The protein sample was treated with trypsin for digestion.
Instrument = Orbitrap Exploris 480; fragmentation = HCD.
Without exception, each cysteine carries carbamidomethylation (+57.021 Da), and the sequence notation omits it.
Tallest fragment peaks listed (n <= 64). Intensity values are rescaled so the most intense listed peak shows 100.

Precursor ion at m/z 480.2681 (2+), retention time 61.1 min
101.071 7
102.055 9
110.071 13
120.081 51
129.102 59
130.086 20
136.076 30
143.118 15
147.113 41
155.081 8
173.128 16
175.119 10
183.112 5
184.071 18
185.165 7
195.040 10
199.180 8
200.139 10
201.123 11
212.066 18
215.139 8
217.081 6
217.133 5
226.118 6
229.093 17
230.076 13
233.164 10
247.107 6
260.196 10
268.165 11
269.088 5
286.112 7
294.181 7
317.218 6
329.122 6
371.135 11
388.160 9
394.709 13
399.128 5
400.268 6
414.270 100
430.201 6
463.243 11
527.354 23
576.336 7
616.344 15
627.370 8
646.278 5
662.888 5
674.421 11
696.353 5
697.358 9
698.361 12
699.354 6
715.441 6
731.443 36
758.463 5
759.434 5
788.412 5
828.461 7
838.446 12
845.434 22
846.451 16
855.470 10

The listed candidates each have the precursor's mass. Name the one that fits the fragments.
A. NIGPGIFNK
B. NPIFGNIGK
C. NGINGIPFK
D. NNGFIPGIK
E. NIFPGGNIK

NNGFIPGIK, choice D. Series b and y, matched ions: 1 for A, 2 for B, 2 for C, 9 for D and 2 for E.

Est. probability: 0.99
Matched peaks: y4 = 414.270, y1-H2O = 129.102, immonium F = 120.081, y1 = 147.113, y7 = 731.443, y5 = 527.354, y1-NH3 = 130.086, b2-NH3 = 212.066, b2 = 229.093, y6 = 674.421, int. IPG = 268.165, y2 = 260.196, y8-NH3 = 828.461, b3 = 286.112, y3 = 317.218, b3-NH3 = 269.088